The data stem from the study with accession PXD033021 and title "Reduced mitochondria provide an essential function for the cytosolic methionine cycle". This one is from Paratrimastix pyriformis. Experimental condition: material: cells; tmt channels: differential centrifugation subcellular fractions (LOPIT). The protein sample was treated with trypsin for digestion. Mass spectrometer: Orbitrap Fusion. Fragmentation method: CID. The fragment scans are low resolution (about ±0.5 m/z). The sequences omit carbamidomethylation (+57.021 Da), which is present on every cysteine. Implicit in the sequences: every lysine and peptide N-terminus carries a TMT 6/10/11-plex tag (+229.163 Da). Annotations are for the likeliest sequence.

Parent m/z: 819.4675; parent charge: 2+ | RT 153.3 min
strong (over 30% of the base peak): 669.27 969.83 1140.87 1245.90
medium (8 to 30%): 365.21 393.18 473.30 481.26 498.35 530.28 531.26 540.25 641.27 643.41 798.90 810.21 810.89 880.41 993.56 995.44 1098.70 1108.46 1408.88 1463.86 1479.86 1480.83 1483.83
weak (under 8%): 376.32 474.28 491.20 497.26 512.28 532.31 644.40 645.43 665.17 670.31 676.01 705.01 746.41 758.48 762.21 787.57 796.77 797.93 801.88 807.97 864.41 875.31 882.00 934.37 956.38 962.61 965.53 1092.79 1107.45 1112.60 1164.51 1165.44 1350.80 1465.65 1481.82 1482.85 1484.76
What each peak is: y(4) at 498.35, y(5) +F at 645.43, y(6) +L at 758.48, y(8) +PN at 969.83, y(9) +E at 1098.70, y(10) +F at 1245.90, b(1) +Y at 393.18, b(2) +F at 540.25, b(3) +E at 669.27, b(5) +PN at 880.41, b(6) +L at 993.56, b(7) +F at 1140.87, b(9) +PL at 1350.80, b(10) +L at 1463.86, y(4)-NH3 at 481.26, a(1) at 365.21, a(2) at 512.28, a(3) at 641.27, a(6) at 965.53, a(7) at 1112.60, b(3) iso1 at 670.31
Suggested sequence: YFEPNLFPLLR
How sure: very high
Modified residues: only the fixed ones | Monoisotopic mass: 1636.9180 Da | Mass error: +1.5 ppm | Cleavages seen: 8 of 10 | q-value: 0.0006 | From protein: Uncharacterized protein (PAPYR_2284, A0ABQ8USD0) | Protein's organism: Paratrimastix pyriformis | Measured neutral mass: 1636.920 Da | Residues whose order the peaks leave open: P4-N5, P8-L9